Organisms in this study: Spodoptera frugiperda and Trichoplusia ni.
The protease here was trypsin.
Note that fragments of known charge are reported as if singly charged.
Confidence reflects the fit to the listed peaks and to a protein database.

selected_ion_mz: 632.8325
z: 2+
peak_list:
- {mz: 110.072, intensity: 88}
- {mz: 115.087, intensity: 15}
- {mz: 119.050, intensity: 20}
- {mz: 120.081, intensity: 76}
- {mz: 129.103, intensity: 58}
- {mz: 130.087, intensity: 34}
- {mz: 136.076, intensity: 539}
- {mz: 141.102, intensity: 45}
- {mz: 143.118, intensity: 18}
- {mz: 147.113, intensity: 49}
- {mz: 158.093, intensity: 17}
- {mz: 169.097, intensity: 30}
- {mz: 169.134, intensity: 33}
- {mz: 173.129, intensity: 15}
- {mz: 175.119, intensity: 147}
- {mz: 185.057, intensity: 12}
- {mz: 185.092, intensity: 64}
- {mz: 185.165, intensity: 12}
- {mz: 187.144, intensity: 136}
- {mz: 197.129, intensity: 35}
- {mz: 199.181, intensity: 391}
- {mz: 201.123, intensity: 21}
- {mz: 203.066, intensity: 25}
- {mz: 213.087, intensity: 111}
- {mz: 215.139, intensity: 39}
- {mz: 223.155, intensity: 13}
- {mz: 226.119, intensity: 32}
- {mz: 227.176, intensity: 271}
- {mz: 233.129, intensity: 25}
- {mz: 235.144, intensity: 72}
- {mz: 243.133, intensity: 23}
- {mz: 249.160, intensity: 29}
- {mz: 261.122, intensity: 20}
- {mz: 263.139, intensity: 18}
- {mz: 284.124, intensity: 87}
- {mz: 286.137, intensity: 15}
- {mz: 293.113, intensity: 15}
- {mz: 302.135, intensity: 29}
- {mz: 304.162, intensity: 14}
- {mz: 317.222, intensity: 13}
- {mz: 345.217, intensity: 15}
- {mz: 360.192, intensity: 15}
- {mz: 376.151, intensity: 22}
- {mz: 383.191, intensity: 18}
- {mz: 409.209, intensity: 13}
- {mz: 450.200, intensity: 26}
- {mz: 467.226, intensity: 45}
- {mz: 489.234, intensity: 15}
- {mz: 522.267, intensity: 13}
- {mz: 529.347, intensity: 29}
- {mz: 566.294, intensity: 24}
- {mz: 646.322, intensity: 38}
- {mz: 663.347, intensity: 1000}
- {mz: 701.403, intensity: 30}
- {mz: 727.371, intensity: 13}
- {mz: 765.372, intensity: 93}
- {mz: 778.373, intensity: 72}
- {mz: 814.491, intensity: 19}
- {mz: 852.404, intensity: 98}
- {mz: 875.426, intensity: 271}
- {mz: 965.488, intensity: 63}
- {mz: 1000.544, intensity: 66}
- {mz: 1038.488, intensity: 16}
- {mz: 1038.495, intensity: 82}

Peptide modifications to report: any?
Modifications to report: none.

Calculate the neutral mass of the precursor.
A neutral mass of 1263.650 Da follows from (m/z − 1.00728) × 2.

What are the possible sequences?
#1 LLYPDPVYER (very strong, 99%)

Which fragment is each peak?
136.08 = Imm-Y | 158.09 = y1-NH3 | 169.13 = int PV-CO | 175.12 = y1 | 185.09 = int PD-CO | 197.13 = int PV | 199.18 = a2 | 213.09 = int PD | 227.18 = b2 | 233.13 = int YP-CO | 235.14 = int VY-CO | 261.12 = int YP | 263.14 = int VY | 293.11 = int YE | 304.16 = y2 | 360.19 = int PVY | 376.15 = int YPD | 409.21 = int PDPV | 450.20 = y3-NH3 | 467.23 = y3 | 489.23 = int LYPD | 566.29 = y4 | 646.32 = y5-NH3 | 663.35 = y5 | 778.37 = y6 | 875.43 = y7 | 1038.49 = y8